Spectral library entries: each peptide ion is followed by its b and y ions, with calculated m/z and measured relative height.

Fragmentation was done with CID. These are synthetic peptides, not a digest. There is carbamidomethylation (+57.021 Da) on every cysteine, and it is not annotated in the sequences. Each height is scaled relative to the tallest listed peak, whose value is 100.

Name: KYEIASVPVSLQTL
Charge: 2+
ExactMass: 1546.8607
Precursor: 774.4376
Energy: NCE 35
mz: [233.1496,292.1656,361.2082,396.2185,421.2082,474.2922,494.2791,534.2922,561.3243,594.3372,605.3293,658.3665,660.3926,692.3614,708.8903,757.4454,791.4298,856.5139,888.4825,943.5459,987.5510,1014.5830,1074.5830,1127.6670,1187.6670,1256.7096,1315.7256,1419.7729]
intensity: [1,1,2,1,1,1,1,4,4,1,7,5,2,7,13,100,79,5,1,5,11,4,2,1,6,1,6,1]
label: ["y(2)","b(2)","y(3)","b(7)++","b(3)","y(4)","b(9)++","b(4)","y(5)","b(11)++","b(5)","b(12)++","y(6)","b(6)","b(13)++","y(7)","b(7)","y(8)","b(8)","y(9)","b(9)","y(10)","b(10)","y(11)","b(11)","y(12)","b(12)","y(13)"]

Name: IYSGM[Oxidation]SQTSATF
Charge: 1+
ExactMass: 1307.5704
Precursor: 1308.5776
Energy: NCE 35
mz: [364.1867,421.2082,425.2031,526.2507,568.2436,654.3093,655.2756,741.3414,783.3342,884.3818,888.3768,945.3982,971.4139,1032.4303,1042.4509,1143.4987,1195.4935]
intensity: [1,1,2,4,7,9,5,11,35,38,3,17,29,53,100,87,6]
label: ["b(3)","b(4)","y(4)","y(5)","b(5)","y(6)","b(6)","y(7)","b(7)","b(8)","y(8)","y(9)","b(9)","y(10)","b(10)","b(11)","y(11)"]

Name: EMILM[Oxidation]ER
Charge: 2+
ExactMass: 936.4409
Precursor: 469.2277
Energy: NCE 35
mz: [175.1190,261.0904,282.6441,304.1616,339.1862,374.1744,451.1969,487.2585,564.2810,634.2939,677.3651,763.3365,808.4056]
intensity: [21,13,7,62,43,11,100,1,82,1,23,2,2]
label: ["y(1)","b(2)","y(4)++","y(2)","y(5)++","b(3)","y(3)","b(4)","y(4)","b(5)","y(5)","b(6)","y(6)"]

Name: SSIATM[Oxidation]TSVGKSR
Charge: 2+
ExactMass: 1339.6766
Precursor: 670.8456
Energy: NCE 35
mz: [262.1510,288.1554,317.1876,359.1925,367.7114,390.2459,441.2291,447.2674,460.2402,491.7529,527.2715,540.2737,546.3358,583.7897,583.8135,607.2756,627.3295,633.3679,708.3232,734.4155,795.3553,881.4509,894.4237,951.4452,982.4986,1053.5358,1079.5402,1166.5721,1166.6198,1253.6519]
intensity: [23,13,7,14,1,12,7,77,15,45,100,2,38,76,76,17,25,65,3,89,4,60,4,2,89,54,6,16,16,1]
label: ["y(2)","b(3)","y(6)++","b(4)","y(7)++","y(3)","y(8)++","y(4)","b(5)","y(9)++","y(10)++","b(11)++","y(5)","b(12)++","y(11)++","b(6)","y(12)++","y(6)","b(7)","y(7)","b(8)","y(8)","b(9)","b(10)","y(9)","y(10)","b(11)","b(12)","y(11)","y(12)"]

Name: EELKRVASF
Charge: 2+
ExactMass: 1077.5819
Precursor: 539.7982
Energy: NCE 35
mz: [166.0863,253.1183,259.0925,324.1554,328.6899,354.2136,372.1765,378.2242,410.7556,413.7427,423.2238,457.2587,475.2769,500.2715,579.3250,656.3726,707.4199,755.4410,820.5040,826.4781,913.5101,949.5466]
intensity: [7,22,11,3,4,10,2,1,100,7,3,47,20,5,34,7,25,6,24,12,3,1]
label: ["y(1)","y(2)","b(2)","y(3)","b(5)++","y(6)++","b(3)","b(6)++","y(7)++","b(7)++","y(4)","b(8)++","y(8)++","b(4)","y(5)","b(5)","y(6)","b(6)","y(7)","b(7)","b(8)","y(8)"]

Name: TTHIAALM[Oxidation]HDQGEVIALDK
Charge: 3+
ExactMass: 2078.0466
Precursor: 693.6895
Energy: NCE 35
mz: [203.1026,227.1264,262.1397,280.1761,298.1635,340.1616,354.7056,375.2238,394.2316,428.2233,446.2609,453.2456,486.7717,496.7527,524.2827,544.2852,554.2662,559.3450,595.3198,612.8146,618.2955,646.8062,658.4134,686.3323,708.4039,711.3275,742.8743,778.3929,787.4560,813.9114,844.4775,852.9223,855.4393,909.4644,938.9829,966.9778,972.5360,989.5068,992.4982,1087.5630,1224.6219,1235.5837,1292.6052,1371.6573,1421.6478,1520.7162]
intensity: [1,1,3,1,1,15,1,2,2,2,7,11,2,2,9,4,7,5,4,13,6,5,15,8,2,12,9,17,3,100,11,22,6,9,25,7,5,1,2,6,3,1,1,1,1,1]
label: ["b(2)","b(4)++","y(2)","y(5)++","b(6)++","b(3)","b(7)++","y(3)","y(7)++","b(8)++","y(4)","b(4)","y(9)++","b(9)++","b(5)","y(10)++","b(10)++","y(5)","b(6)","y(11)++","b(11)++","b(12)++","y(6)","y(12)++","b(7)","b(13)++","y(13)++","y(14)++","y(7)","y(15)++","y(8)","b(16)++","b(8)","b(17)++","y(17)++","b(18)++","y(9)","y(18)++","b(9)","y(10)","y(11)","b(11)","b(12)","y(12)","b(13)","b(14)"]

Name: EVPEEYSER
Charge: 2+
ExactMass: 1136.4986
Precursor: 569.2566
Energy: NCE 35
mz: [175.1190,229.1183,304.1616,326.1711,342.1534,391.1936,455.2010,455.2137,504.7353,554.2569,584.2562,683.2995,747.3196,812.3421,834.3516,909.3948,963.3942,1008.4633]
intensity: [1,3,1,1,1,4,100,100,1,4,1,2,1,1,1,17,1,1]
label: ["y(1)","b(2)","y(2)","b(3)","y(5)++","y(3)","y(7)++","b(4)","y(8)++","y(4)","b(5)","y(5)","b(6)","y(6)","b(7)","y(7)","b(8)","y(8)"]

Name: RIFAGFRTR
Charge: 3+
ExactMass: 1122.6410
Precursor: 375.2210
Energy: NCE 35
mz: [138.5870,175.1190,209.1341,216.6375,244.6526,270.1924,273.1634,276.1666,290.1717,318.6824,346.6976,354.2010,417.2609,424.7481,427.7352,432.2677,484.2773,488.2980,545.3195,579.3362,636.3576,692.3879,707.3947,854.4631]
intensity: [1,96,2,3,4,13,2,24,4,5,4,10,34,14,67,3,100,18,33,1,2,4,2,2]
label: ["y(2)++","y(1)","b(3)++","y(3)++","b(4)++","b(2)","b(5)++","y(2)","y(4)++","y(5)++","b(6)++","y(6)++","b(3)","b(7)++","y(7)++","y(3)","y(8)++","b(4)","b(5)","y(4)","y(5)","b(6)","y(6)","y(7)"]

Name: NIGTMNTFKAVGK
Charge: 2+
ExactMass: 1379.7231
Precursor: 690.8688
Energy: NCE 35
mz: [204.1343,228.1343,285.1557,303.2027,325.2052,374.2398,386.2034,498.2708,502.3347,504.2526,517.2439,539.7711,548.7946,577.3054,589.3054,631.2868,633.8474,649.4032,732.3345,750.4509,864.4938,879.4029,995.5342,1007.4979,1078.5350,1096.5819,1153.6034,1177.6034,1234.6249,1266.6875]
intensity: [5,10,3,11,5,15,13,8,16,4,7,12,15,100,10,12,77,14,7,13,25,5,21,10,9,13,63,32,12,2]
label: ["y(2)","b(2)","b(3)","y(3)","y(6)++","y(4)","b(4)","y(9)++","y(5)","b(9)++","b(5)","b(10)++","y(10)++","y(11)++","b(11)++","b(6)","y(12)++","y(6)","b(7)","y(7)","y(8)","b(8)","y(9)","b(9)","b(10)","y(10)","y(11)","b(11)","b(12)","y(12)"]

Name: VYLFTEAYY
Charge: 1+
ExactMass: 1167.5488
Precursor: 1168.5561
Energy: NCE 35
mz: [345.1445,376.2231,416.1816,523.2915,545.2242,624.3392,646.2719,753.3818,793.3403,824.4189,906.4244,987.4822,1069.4877]
intensity: [1,1,1,2,2,2,3,13,5,41,6,100,2]
label: ["y(2)","b(3)","y(3)","b(4)","y(4)","b(5)","y(5)","b(6)","y(6)","b(7)","y(7)","b(8)","y(8)"]

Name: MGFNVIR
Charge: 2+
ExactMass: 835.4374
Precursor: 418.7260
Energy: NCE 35
mz: [175.1190,189.0692,251.1608,288.2030,324.6950,336.1376,353.2057,387.2714,450.1806,501.3144,549.2490,648.3828,662.3331,705.4042]
intensity: [13,18,1,37,12,18,1,16,6,38,10,50,9,100]
label: ["y(1)","b(2)","y(4)++","y(2)","y(5)++","b(3)","y(6)++","y(3)","b(4)","y(4)","b(5)","y(5)","b(6)","y(6)"]

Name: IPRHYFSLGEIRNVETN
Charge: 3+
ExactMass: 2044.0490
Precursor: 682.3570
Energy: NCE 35
mz: [211.1441,234.1084,334.1874,363.1510,367.2452,407.7216,423.2274,451.2376,462.2195,504.3041,507.7796,516.2595,536.2903,576.2624,600.8116,616.3175,657.3537,667.3674,732.3635,735.4042,771.3834,792.4257,814.4359,841.9599,845.4476,901.4679,906.4812,917.9634,957.0051,966.4897,974.4902,1014.5519,1031.5116,1071.5735,1144.5957,1200.6160,1231.6277,1378.6962]
intensity: [1,5,1,3,1,7,1,8,1,2,25,1,9,4,22,13,10,7,6,12,2,8,2,79,4,3,100,1,41,1,2,8,7,1,1,1,3,1]
label: ["b(2)","y(2)","b(5)++","y(3)","b(3)","b(6)++","y(7)++","b(7)++","y(4)","b(4)","b(8)++","y(9)++","b(9)++","y(5)","b(10)++","y(11)++","b(11)++","b(5)","y(6)","b(12)++","y(13)++","b(13)++","b(6)","b(14)++","y(7)","b(7)","b(15)++","y(15)++","b(16)++","y(16)++","y(8)","b(8)","y(9)","b(9)","y(10)","b(10)","y(11)","y(12)"]

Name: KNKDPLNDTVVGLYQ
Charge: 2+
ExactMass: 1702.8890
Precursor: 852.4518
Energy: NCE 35
mz: [243.1452,310.1397,371.2401,423.2238,463.2405,480.2453,486.2671,563.2986,579.3137,583.3198,612.8328,641.3435,678.3821,696.4039,697.8856,731.3828,779.4172,779.4298,788.4043,810.4468,894.4567,925.4738,1008.4996,1026.5215,1121.5837,1125.5898,1218.6365,1224.6583,1281.6797,1333.6635,1394.7638,1461.7584,1557.8271,1575.8013]
intensity: [1,16,2,1,1,4,11,1,10,2,2,5,5,6,29,2,100,100,10,7,1,16,3,5,1,19,24,32,5,2,22,1,6,1]
label: ["b(2)","y(2)","b(3)","y(3)","b(8)++","y(4)","b(4)","b(10)++","y(5)","b(5)","b(11)++","b(12)++","y(6)","b(6)","b(13)++","y(13)++","b(14)++","y(7)","y(14)++","b(7)","y(8)","b(8)","y(9)","b(9)","y(10)","b(10)","y(11)","b(11)","b(12)","y(12)","b(13)","y(13)","b(14)","y(14)"]

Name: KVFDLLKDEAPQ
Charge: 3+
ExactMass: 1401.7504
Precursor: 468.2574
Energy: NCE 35
mz: [147.0764,228.1707,244.1292,302.1787,315.1663,344.1690,358.7207,375.2391,400.7111,422.7682,444.2089,457.2531,480.2816,490.2660,514.7666,544.8030,559.2358,580.3215,588.3008,603.3501,628.8479,637.8350,687.3308,716.4341,800.4149,844.5291,913.4989,959.5560,1028.5259,1088.5986,1159.6357]
intensity: [5,1,51,1,3,1,1,2,1,1,19,2,1,3,1,5,1,100,1,9,39,6,5,22,1,1,1,1,1,1,1]
label: ["y(1)","b(2)","y(2)","b(5)++","y(3)","y(6)++","b(6)++","b(3)","y(7)++","b(7)++","y(4)","y(8)++","b(8)++","b(4)","y(9)++","b(9)++","y(5)","b(10)++","y(10)++","b(5)","b(11)++","y(11)++","y(6)","b(6)","y(7)","b(7)","y(8)","b(8)","y(9)","b(9)","b(10)"]